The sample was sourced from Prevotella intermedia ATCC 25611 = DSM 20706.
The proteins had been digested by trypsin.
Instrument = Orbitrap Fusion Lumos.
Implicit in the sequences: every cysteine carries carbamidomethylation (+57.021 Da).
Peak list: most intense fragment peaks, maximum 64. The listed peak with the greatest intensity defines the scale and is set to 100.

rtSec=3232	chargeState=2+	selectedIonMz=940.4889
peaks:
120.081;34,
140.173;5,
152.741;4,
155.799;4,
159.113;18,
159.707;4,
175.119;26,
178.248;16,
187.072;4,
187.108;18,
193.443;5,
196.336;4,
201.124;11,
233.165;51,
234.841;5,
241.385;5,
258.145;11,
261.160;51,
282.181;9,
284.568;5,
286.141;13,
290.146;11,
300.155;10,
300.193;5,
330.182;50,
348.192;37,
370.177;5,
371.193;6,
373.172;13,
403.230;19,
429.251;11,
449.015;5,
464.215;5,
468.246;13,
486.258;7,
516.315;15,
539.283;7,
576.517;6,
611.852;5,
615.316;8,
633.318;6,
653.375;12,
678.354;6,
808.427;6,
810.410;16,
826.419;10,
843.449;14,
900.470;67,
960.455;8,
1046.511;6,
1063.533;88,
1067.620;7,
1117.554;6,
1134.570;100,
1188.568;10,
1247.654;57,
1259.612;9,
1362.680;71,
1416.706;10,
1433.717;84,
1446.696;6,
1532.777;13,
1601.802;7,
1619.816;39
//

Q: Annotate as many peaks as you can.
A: 175.12 is y1 +R, 290.15 is y2 +D, 403.23 is y3 +L, 516.32 is y4 +I, 653.38 is y5 +H, 843.45 is y6 +W[Trp->Kynurenin], 900.47 is y7 +G, 1063.53 is y8 +Y, 1134.57 is y9 +A, 1247.65 is y10 +L, 1362.68 is y11 +D, 1433.72 is y12 +A, 1532.78 is y13 +V, 1619.82 is y14 +S, 810.41 is y14²⁺, 261.16 is b2 +FL, 348.19 is b3 +S, 826.42 is y6-NH3, 1046.51 is y8-NH3, 1601.80 is y14-H2O, 330.18 is b3-H2O, 429.25 is b4-H2O, 615.32 is b6-H2O, 233.17 is a2, 159.11 is int(SV-CO), 187.07 is int(AD), 187.11 is int(SV), 201.12 is int(LS), 258.15 is int(SVA), 282.18 is int(LSV-H2O), 286.14 is int(VAD), 300.16 is int(ADL), 300.19 is int(LSV), 371.19 is int(ADLA), 373.17 is int(SVAD), 120.08 is F immonium

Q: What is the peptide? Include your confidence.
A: FLSVADLAYGW[Trp->Kynurenin]HILDR
Probability correct: 90%
Not ruled out: none